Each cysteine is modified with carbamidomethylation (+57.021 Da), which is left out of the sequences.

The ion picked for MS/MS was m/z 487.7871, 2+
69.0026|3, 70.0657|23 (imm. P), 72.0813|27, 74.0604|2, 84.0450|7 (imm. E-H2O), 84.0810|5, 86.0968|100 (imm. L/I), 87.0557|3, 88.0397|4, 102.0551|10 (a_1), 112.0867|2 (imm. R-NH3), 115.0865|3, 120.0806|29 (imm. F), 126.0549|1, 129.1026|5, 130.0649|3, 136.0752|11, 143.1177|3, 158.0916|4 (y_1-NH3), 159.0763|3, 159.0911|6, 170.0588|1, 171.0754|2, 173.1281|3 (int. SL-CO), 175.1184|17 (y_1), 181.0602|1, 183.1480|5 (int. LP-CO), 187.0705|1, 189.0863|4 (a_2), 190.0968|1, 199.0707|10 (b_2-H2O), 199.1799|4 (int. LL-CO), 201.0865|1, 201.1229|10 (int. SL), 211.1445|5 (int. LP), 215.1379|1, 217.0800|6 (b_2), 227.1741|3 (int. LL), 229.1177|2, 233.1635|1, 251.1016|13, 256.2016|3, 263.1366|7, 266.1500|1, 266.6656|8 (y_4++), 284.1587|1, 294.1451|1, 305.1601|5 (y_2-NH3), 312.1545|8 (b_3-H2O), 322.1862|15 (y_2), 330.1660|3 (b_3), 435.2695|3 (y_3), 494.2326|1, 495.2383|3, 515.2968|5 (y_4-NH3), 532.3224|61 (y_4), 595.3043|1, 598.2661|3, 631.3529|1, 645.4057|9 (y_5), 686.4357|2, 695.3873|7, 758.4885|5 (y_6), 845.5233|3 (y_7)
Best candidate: ESLLPLFR [very strong]
Mods: none; Formula: C46H75N11O12; Monoisotopic mass: 973.5597 Da; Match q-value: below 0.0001; Protein: Glutamate/phenylalanine/leucine/valine/L-tryptophan dehydrogenase C-terminal domain-containing protein (PHATRDRAFT_45239, B7FWY4); Precursor neutral mass: 973.560 Da

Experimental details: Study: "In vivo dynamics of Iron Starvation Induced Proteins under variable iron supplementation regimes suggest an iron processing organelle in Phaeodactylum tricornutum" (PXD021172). Organism(s): Phaeodactylum tricornutum. Recorded for this sample: material: cells. Enzyme used for proteolysis: trypsin. Instrument of acquisition: Q Exactive Plus.